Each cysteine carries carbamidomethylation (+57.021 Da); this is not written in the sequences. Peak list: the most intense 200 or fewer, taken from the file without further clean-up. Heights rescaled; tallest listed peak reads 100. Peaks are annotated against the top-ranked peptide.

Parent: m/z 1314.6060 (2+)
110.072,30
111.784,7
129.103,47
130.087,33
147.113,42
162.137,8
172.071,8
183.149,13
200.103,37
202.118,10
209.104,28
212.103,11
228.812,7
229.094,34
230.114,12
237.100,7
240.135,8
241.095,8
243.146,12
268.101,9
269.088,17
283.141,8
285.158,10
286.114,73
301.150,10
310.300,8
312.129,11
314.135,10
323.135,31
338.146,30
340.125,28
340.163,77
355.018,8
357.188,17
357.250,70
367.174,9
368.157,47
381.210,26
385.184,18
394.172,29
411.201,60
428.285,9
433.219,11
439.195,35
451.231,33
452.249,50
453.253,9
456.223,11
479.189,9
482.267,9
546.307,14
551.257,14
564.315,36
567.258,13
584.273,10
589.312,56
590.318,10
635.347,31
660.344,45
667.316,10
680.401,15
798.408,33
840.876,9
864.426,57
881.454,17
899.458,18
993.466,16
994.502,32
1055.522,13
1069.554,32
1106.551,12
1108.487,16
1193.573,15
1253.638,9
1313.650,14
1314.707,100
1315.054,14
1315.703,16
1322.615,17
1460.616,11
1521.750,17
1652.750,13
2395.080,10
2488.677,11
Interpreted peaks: 147.113 is y1 +K, 381.210 is y3 +SF, 452.249 is y4 +A, 589.312 is y5 +H, 660.344 is y6 +A, 864.426 is y8 +GF, 993.466 is y9 +E, 1106.551 is y10 +I, 1193.573 is y11 +S, 1322.615 is y12 +E, 1652.750 is y15 +NTD, 172.071 is b2 +NG, 229.094 is b3 +G, 286.114 is b4 +G, 385.184 is b5 +V, 456.223 is b6 +A, 584.273 is b7 +Q, 129.103 is y1-H2O, 130.087 is y1-NH3, 268.101 is b4-H2O, 269.088 is b4-NH3, 367.174 is b5-H2O, 368.157 is b5-NH3, 439.195 is b6-NH3, 567.258 is b7-NH3, 667.316 is b8-H2O, 357.188 is a5, 200.103 is int(AQ), 202.118 is int(QT-CO), 209.104 is int(AH), 212.103 is int(QT-H2O), 230.114 is int(QT), 283.141 is int(AQT-H2O), 301.150 is int(AQT), 110.072 is Imm-H, 453.253 is y4+i, 590.318 is y5+i
Suggested sequence: NGGGVAQTQYNTDESIEGFAHASFK
Conf.: 99%
Chemical formula: C113H166N32O41
Mass error: +3.3 ppm
Backbone bonds with an ion: 17 of 24
Source protein: Isocitrate dehydrogenase [NADP] (tca-5, V5ILI1)
Observed mass: 2627.197 Da
Order taken from the database: N1-G2, T8-Y10, N11-D13, G18-F19, S23-F24

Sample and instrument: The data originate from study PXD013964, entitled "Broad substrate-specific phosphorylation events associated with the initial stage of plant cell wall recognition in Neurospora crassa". Species sampled: Neurospora crassa. Experimental condition: strain: FGSC 2489; genotype: wild type; medium: Vogel's salts, pre-grown on 2% sucrose; treatment: cellobiose; dose: 0.5%; time: 2 minute. The protease here was trypsin. Data were collected on Q Exactive.